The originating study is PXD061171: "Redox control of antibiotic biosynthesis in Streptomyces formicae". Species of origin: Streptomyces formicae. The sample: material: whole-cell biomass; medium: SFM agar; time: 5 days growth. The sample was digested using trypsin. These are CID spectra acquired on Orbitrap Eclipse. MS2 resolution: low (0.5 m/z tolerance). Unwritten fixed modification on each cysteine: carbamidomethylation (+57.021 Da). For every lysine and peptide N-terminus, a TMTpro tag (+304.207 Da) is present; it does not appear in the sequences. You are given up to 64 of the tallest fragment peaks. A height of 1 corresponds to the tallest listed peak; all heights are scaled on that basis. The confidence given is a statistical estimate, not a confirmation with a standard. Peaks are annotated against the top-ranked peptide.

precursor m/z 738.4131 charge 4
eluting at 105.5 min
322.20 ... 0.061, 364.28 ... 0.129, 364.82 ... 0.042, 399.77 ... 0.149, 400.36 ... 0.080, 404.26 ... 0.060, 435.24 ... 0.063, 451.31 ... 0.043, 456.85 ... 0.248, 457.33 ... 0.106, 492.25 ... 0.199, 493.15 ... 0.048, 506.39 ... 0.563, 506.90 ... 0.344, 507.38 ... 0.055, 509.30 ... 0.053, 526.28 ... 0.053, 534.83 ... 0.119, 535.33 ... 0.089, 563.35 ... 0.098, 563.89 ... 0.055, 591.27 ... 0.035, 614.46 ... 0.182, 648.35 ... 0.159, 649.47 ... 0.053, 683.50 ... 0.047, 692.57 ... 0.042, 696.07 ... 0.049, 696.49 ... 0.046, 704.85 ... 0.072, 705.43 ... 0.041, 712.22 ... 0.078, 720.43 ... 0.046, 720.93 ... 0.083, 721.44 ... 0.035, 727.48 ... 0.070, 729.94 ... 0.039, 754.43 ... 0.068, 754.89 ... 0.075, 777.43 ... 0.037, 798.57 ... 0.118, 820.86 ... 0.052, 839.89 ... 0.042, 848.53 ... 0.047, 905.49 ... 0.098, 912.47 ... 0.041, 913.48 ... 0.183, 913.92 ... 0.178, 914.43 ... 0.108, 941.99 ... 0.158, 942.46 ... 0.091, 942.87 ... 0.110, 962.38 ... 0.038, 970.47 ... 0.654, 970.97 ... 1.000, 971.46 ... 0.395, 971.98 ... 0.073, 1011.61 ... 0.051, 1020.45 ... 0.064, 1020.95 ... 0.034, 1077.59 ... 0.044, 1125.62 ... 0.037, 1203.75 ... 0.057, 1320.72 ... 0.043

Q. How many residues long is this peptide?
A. 28 residues in total.

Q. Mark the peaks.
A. 970.97: y21++, 506.39: b7++, 456.85: b6++, 492.25: y4, 913.48: y19++, 614.46: b3, 648.35: y6, 941.99: y20++, 399.77: b5++, 364.28: b4++, 534.83: b8++, 798.57: b5, 563.35: b9++, 905.49: y9, 727.48: b4, 435.24: y3, 322.20: y2, 404.26: b1, 649.47: y6 iso1, 1011.61: b7, 493.15: y4 iso1, 848.53: y8, 912.47: b6, 777.43: y7, 1125.62: b9

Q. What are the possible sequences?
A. {"VPLLANVGGPADVPAAVEAGAEGVGLFR": "very high"}